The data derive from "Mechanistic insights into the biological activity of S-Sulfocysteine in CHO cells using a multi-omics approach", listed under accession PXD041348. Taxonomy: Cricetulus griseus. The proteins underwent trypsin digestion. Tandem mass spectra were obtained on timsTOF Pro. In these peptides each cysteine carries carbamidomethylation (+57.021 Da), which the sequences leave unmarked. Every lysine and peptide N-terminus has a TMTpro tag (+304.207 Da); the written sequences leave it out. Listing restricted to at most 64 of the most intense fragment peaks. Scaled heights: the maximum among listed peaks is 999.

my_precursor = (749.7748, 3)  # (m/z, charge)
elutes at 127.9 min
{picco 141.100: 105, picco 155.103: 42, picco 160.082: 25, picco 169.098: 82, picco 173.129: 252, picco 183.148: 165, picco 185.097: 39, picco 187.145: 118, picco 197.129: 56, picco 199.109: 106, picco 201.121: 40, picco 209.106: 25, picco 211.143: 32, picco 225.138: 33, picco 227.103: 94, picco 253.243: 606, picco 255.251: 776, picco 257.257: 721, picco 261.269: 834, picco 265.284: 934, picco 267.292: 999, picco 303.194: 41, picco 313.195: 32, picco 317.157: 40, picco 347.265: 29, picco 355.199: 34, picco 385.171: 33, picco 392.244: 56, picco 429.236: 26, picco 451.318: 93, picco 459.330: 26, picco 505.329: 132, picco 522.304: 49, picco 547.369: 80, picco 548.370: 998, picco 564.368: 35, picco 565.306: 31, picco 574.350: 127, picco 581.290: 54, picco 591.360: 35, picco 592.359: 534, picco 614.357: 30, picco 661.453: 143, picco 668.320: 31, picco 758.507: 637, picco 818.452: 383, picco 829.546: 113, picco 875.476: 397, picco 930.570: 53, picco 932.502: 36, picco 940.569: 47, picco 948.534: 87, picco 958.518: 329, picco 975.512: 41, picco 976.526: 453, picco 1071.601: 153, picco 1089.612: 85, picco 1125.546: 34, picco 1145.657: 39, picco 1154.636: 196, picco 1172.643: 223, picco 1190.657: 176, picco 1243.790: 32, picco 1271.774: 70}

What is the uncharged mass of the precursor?
Take the m/z, subtract 1.00728, multiply what remains by 3, and you get 2246.303 Da.

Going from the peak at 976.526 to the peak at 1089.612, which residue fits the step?
Subtraction gives 113.086, which matches the residue mass of leucine or isoleucine (L/I) (113.084).

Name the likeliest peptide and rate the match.
SLSPEGTLTVEAPLPK
Posterior probability: 99%

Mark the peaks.
mz,ion
141.100,internal AP-CO
169.098,internal AP
173.129,internal LS-CO
183.148,internal PL-CO
199.109,internal PE-CO
201.121,internal LS
211.143,internal PL
227.103,internal PE
385.171,internal PEGT
392.244,b1
451.318,y1
505.329,b2
548.370,y2
564.368,a3
574.350,b3-H2O
592.359,b3
661.453,y3
758.507,y4
818.452,b5
829.546,y5
875.476,b6
940.569,y6-H2O
948.534,a7
958.518,b7-H2O
976.526,b7
1071.601,b8-H2O
1089.612,b8
1172.643,b9-H2O
1190.657,b9
1271.774,y9

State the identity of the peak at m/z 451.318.
The signal at m/z 451.318 corresponds to y1, namely the last residue (K), charge 1+.

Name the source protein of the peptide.
Heat shock protein beta-1 (Hspb1, A0A8C2QII0), residues 164 to 179 (shared; other genes: 1).